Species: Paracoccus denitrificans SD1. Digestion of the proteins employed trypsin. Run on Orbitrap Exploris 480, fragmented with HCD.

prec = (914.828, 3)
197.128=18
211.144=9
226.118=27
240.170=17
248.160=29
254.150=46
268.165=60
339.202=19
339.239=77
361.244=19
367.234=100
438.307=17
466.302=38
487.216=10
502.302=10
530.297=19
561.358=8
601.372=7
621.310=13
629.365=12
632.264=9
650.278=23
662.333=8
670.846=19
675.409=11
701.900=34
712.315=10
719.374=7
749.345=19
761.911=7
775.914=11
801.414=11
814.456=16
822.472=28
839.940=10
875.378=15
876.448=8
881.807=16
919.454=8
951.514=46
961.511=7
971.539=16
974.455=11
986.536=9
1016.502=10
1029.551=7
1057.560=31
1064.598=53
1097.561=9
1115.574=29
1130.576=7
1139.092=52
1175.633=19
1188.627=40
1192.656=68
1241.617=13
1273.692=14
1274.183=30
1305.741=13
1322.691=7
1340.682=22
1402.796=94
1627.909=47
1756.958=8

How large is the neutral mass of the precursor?
Neutral mass: 2741.462 Da; formula: (m/z − 1.00728) × 3.

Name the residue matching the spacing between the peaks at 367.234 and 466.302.
The step is 99.068; valine (V) has residue mass 99.068 and matches it.

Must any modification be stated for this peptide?
No, nothing to report.

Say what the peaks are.
248.160 y2, 361.244 y3, 561.358 y5, 675.409 y6, 822.472 y7, 951.514 y8, 1064.598 y9, 1192.656 y10, 1305.741 y11, 1402.796 y12, 701.900 y12^2, 1627.909 y14, 814.456 y14^2, 1756.958 y15, 971.539 y17^2, 1057.560 y19^2, 1139.092 y20^2, 1188.627 y21^2, 881.807 y24^3, 197.128 b2, 254.150 b3, 367.234 b4, 466.302 b5, 629.365 b6, 801.414 b8, 986.536 b10, 1115.574 b11, 1340.682 b13, 670.846 b13^2, 719.374 b14^2, 775.914 b15^2, 839.940 b16^2, 1175.633 y10-NH3, 1130.576 y20-NH3^2, 1097.561 b11-H2O, 662.333 b13-NH3^2, 339.239 a4, 438.307 a5, 601.372 a6, 211.144 PI internal, 226.118 PQ internal, 268.165 PGI internal, 339.202 QPI internal, 530.297 PGIVY internal

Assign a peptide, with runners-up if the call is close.
VPGIVYGDGKEPQPIQIEFNSLLTK, 0.99